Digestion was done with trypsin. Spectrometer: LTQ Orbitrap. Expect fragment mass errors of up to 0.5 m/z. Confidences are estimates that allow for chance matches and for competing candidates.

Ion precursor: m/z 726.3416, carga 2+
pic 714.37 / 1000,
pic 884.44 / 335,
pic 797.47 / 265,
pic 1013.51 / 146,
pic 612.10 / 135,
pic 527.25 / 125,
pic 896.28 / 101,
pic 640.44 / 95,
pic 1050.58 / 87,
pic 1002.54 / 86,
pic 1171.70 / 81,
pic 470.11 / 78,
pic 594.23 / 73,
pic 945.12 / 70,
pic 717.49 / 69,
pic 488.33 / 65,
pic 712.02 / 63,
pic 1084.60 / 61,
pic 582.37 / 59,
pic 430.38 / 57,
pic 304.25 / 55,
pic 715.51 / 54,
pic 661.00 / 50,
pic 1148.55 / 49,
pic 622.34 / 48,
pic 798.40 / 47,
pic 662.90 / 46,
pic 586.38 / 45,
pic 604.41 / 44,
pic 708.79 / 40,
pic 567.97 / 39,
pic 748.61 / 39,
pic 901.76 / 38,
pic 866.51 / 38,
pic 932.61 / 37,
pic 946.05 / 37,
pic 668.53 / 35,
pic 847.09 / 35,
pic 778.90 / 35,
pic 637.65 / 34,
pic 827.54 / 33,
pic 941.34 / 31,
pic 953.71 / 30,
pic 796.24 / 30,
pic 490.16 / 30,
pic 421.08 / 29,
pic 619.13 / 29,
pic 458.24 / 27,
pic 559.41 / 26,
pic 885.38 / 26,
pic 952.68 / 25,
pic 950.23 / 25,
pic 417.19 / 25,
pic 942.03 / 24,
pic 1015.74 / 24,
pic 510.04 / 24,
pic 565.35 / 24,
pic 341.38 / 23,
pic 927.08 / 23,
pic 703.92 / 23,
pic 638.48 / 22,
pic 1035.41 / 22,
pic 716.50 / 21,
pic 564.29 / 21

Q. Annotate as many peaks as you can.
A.
* 304.25 = y2
* 417.19 = y3
* 488.33 = y4
* 714.37 = y6
* 827.54 = y7
* 884.44 = y8
* 1013.51 = y9
* 1084.60 = y10
* 1171.70 = y11
* 586.38 = y11 2+
* 1035.41 = b10
* 1148.55 = b11
* 527.25 = b6-H3PO4
* 640.44 = b7-H3PO4
* 1050.58 = b11-H3PO4
* 715.51 = y6 isotope
* 885.38 = y8 isotope

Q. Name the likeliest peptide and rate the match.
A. S[+79.9663]ISAEGLPEAIER (0.98)

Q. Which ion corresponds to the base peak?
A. The identity of the m/z 714.37 peak is y6: the last 6 residues (PEAIER), charge 1+.